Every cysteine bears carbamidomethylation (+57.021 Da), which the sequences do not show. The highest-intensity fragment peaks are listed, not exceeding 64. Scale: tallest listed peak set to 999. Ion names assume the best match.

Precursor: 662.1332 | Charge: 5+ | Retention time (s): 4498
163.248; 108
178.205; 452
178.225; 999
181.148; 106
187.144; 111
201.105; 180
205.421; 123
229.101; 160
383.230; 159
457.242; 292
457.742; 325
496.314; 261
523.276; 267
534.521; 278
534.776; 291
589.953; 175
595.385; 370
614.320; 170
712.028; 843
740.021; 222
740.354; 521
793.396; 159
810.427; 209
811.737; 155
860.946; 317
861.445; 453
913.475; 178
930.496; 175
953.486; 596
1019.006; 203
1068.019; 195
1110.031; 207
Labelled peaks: 383.230 is b4, 496.314 is b5, 523.276 is y4, 595.385 is b6, 712.028 is y17+++, 810.427 is y12++, 860.946 is y13++, 861.445 is y13++ iso1, 930.496 is b9, 953.486 is y15++, 1019.006 is y16++
ID: TPALIVYGDQDPMGQTSFEHLK[GG]QLPNHR [90%]
Molecular formula: C145H224N42O45S; Bonds covered: 10 of 27; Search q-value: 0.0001; From protein: Putative protein-lysine deacylase ABHD14B (ABHD14B, Q96IU4); Residues: 152-179; Observed mass: 3305.630 Da; Order not fixed by the main ion series: T1-L4, Y7-D9, Q10-D11, G14-Q15, S17-L24, P25-R28

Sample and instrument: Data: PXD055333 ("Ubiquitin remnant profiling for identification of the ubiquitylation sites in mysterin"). Material from Homo sapiens was analysed. Sample details: strain: HEK293T; material: cells; extract: K-ε-GG ubiquitin remnant peptide enrichment. Digestion: trypsin. Spectra were acquired by HCD fragmentation; the instrument was Orbitrap Fusion Lumos.